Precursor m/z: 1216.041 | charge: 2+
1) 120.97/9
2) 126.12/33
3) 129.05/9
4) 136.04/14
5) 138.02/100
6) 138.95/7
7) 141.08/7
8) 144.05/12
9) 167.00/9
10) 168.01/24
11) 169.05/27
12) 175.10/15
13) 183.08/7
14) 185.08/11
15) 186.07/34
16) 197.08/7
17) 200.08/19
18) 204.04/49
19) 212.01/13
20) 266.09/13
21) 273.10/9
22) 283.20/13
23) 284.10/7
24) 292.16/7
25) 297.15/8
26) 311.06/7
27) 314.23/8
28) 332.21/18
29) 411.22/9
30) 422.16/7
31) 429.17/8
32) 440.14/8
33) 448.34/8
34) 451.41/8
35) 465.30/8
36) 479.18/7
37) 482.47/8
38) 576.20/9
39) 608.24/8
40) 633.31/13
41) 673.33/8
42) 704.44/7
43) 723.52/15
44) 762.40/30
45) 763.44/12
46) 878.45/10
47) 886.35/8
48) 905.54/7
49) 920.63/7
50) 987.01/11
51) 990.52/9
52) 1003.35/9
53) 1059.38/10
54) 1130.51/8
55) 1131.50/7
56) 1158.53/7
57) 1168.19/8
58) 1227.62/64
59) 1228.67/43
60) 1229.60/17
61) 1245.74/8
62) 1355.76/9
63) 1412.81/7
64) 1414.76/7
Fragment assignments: [(136.04, "Imm-Y"), (175.10, "y1+"), (183.08, "b2-NH3+"), (200.08, "b2+"), (297.15, "b3-NH3+"), (314.23, "b3+"), (411.22, "b4+"), (465.30, "b5-NH3+"), (576.20, "y6+"), (633.31, "y7+"), (762.40, "y8+"), (763.44, "y8+ 13C"), (990.52, "y10+"), (1059.38, "y20++ or y11-H3PO4+"), (1130.51, "y12-H3PO4+"), (1227.62, "y13-H3PO4+"), (1228.67, "y13-H3PO4+ 13C"), (1355.76, "y14-H3PO4+"), (1412.81, "y15-H3PO4+")]
Assignment: AQNPAYFEGKPAS(ph)LDEGAMAGAR (0.99)
Modified residues: phosphorylation on S13 | Monoisotopic mass: 2430.0675 Da | Source protein: IQ motif and SEC7 domain-containing protein 2 (Iqsec2, Q5DU25) | Observed mass: 2430.067 Da | Order not fixed by the main ion series: A1-Q2, A5-S13, L14-D15, A18-A22

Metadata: The specimen is from Mus musculus. Instrument: Orbitrap Fusion Lumos. Fragment m/z values are accurate only to about 0.5.